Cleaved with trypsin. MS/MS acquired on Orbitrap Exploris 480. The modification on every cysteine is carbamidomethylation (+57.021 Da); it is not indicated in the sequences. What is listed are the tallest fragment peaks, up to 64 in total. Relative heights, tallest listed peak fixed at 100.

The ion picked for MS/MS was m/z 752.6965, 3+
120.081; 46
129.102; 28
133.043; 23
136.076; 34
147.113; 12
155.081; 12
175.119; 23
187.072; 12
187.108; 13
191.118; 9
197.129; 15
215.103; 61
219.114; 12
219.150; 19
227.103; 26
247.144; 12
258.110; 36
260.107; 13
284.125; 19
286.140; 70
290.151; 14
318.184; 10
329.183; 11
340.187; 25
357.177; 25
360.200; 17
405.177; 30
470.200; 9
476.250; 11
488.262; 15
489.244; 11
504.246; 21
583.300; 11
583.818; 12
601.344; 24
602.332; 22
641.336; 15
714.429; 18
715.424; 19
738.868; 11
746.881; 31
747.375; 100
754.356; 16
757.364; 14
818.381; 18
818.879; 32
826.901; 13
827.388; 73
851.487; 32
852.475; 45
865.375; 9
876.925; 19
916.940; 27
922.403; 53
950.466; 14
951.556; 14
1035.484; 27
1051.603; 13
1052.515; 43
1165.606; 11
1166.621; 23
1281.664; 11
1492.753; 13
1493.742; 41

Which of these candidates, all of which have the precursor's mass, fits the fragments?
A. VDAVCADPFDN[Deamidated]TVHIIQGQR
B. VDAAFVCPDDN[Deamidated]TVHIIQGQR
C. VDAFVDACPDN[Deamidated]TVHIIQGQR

Chosen: B (VDAAFVCPDDN[Deamidated]TVHIIQGQR). Number of matched b and y ions: 13 for A, 20 for B and 13 for C.

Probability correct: 95%
Interpreted peaks:
ion	m/z
F immonium	120.08
C(cam) immonium	133.04
y1	175.12
internal DA	187.07
a2	187.11
internal AF-CO	191.12
b2	215.10
internal AF	219.11
internal FV-CO	219.15
internal FV	247.14
internal DAA	258.11
internal VC	260.11
b3	286.14
internal AAF	290.15
internal AFV	318.18
a4	329.18
b4	357.18
y3	360.20
internal DAAF	405.18
a5	476.25
y4	488.26
b5	504.25
y10++	583.82
y5	601.34
y11++	641.34
y6	714.43
y13-NH3++	738.87
y13++	747.38
y14-H2O++	818.38
y14-NH3++	818.88
y14++	827.39
y7	851.49
y15++	876.93
y16++	950.47
y9	1051.60
y10	1166.62
y11	1281.66
y13	1493.74